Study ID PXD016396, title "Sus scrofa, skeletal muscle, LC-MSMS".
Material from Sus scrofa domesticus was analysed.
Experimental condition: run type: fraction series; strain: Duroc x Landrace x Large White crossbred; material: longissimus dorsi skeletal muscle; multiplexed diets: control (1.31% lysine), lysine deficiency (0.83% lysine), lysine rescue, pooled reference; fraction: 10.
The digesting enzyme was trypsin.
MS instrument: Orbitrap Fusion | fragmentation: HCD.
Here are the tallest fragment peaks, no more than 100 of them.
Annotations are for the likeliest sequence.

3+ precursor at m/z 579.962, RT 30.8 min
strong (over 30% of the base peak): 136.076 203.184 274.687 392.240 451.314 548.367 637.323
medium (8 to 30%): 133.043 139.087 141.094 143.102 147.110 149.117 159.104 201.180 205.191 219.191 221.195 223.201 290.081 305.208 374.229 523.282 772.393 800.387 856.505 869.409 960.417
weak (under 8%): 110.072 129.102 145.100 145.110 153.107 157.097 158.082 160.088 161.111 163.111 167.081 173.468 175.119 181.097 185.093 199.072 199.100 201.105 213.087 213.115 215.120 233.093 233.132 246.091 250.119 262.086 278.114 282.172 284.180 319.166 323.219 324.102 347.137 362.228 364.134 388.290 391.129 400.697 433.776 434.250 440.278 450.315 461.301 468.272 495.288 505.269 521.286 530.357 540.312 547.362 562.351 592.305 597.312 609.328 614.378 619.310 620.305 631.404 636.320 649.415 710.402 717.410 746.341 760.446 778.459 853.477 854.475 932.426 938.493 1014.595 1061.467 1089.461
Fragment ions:
- imm. C(cam), 133.043
- imm. Y, 136.076
- int MN, 246.091
- int NY-CO, 250.119
- int C[Carbamidomethyl]E-CO, 262.086
- y2(2+), 274.687
- int NY, 278.114
- int C[Carbamidomethyl]E, 290.081
- int YC[Carbamidomethyl], 324.102
- int C[Carbamidomethyl]ET, 391.129
- b1, 392.240
- y1, 451.314
- a2, 495.288
- b2-H2O, 505.269
- b2, 523.282
- y2-H2O, 530.357
- y2, 548.367
- a3, 609.328
- b3-H2O, 619.310
- b3-NH3, 620.305
- y3-H2O, 631.404
- b3, 637.323
- y3, 649.415
- y4-H2O, 760.446
- a4, 772.393
- y4, 778.459
- b4, 800.387
- a5, 932.426
- y5, 938.493
- b5, 960.417
- a6, 1061.467
- b6, 1089.461
Top candidate: [iTRAQ8plex]-SMNYC[Carbamidomethyl]ETPK[iTRAQ8plex]
Probability: 0.99
Theoretical neutral mass: 1736.8687 Da
Backbone bonds with an ion: 8 of 8
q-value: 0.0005
Measured neutral mass: 1736.864 Da
Residues the ladder does not order: none